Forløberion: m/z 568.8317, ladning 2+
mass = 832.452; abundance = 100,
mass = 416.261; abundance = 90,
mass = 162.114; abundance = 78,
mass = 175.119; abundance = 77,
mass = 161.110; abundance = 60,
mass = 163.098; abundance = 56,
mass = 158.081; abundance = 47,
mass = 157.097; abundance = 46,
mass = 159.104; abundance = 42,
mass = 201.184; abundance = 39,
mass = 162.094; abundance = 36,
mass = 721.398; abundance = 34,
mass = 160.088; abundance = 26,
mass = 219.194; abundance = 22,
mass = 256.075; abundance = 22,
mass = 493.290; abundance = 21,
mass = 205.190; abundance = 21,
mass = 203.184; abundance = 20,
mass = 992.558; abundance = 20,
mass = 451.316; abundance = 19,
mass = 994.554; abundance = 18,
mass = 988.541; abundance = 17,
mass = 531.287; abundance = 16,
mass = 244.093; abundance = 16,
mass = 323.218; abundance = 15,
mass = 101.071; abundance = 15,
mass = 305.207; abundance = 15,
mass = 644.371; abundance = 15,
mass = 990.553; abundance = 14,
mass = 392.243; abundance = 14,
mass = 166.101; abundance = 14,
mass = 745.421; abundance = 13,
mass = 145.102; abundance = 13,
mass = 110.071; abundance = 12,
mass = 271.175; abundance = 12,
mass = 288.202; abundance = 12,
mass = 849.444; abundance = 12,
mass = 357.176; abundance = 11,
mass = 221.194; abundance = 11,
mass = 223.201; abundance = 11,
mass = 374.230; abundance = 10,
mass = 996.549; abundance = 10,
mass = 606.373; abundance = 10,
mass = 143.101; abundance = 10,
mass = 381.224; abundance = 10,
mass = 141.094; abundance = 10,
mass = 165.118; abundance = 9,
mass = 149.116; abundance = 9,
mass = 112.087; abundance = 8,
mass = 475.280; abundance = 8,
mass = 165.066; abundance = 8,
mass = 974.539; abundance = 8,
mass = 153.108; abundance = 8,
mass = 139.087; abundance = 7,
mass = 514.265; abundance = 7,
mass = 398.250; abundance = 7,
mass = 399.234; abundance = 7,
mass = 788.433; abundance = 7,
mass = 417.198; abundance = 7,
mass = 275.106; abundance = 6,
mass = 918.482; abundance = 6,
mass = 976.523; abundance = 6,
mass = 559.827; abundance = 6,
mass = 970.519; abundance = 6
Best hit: [+304.2054]-STIDQIR, medium; alternatively [+304.2054]-STLDQIR, very low
These differ only by I and L, which have the same mass.
Ions assigned (best match):
- 175.119: y1
- 288.202: y2
- 416.261: y3
- 531.287: y4
- 644.371: y5
- 745.421: y6
- 392.243: b1
- 493.290: b2
- 606.373: b3
- 721.398: b4
- 271.175: y2-NH3
- 398.250: y3-H2O
- 399.234: y3-NH3
- 514.265: y4-NH3
- 475.280: b2-H2O
- 559.827: precursor-H2O++
- 357.176: int(IDQ)
- 101.071: Q immonium
- 112.087: R-NH3 immonium

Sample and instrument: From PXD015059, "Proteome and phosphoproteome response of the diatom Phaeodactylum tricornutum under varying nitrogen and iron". Biological source: Phaeodactylum tricornutum. Conditions of this sample: material: cells. The digest was prepared with trypsin. Mass spectrometer: LTQ Orbitrap Velos.